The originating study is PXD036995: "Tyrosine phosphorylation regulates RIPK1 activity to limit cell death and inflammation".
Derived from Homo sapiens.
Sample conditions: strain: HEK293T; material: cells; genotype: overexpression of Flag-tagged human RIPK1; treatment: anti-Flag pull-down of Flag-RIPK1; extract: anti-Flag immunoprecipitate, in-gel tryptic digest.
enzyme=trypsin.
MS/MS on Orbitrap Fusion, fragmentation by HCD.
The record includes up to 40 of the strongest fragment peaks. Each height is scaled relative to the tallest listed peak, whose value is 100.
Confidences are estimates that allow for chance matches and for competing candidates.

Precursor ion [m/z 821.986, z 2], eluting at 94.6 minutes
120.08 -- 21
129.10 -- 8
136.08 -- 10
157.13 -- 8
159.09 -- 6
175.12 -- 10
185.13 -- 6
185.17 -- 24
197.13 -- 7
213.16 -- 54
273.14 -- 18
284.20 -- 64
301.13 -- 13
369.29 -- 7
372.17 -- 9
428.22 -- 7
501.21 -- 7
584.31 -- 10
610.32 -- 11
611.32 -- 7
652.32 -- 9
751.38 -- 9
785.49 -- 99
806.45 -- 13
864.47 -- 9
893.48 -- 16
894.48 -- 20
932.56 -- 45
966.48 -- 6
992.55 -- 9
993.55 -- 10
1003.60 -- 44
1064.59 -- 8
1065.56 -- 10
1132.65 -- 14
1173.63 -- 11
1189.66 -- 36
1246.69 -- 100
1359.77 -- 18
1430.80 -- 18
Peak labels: 1246.69 y12; 785.49 y7; 284.20 b3; 213.16 b2; 932.56 y8; 1003.60 y9; 1189.66 y11; 185.17 a2; 120.08 Imm-F; 1359.77 y13; 1430.80 y14; 1132.65 y10; 175.12 y1; 157.13 int. LA-CO; 185.13 int. LA
Possible identities:
* VLALGGEAFPSLTVLR [firm]
Chemical formula: C76H127N19O21
Calculated mass: 1641.9454 Da
Explained intensity: 69%
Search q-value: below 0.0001
From protein: Beta-alanine-activating enzyme (AASDH, Q4L235)
Taxon: Homo sapiens
Neutral mass: 1641.957 Da
Further peaks fit a co-eluting peptide: NWAEVFGEGNM[+15.9949]FAVSPVSTFQK, charge 3, m/z 821.06; its peaks: 301.13 b2; 372.17 b3; 501.21 b4; 610.32 y5; 806.45 y7; 893.48 y8; 992.55 y9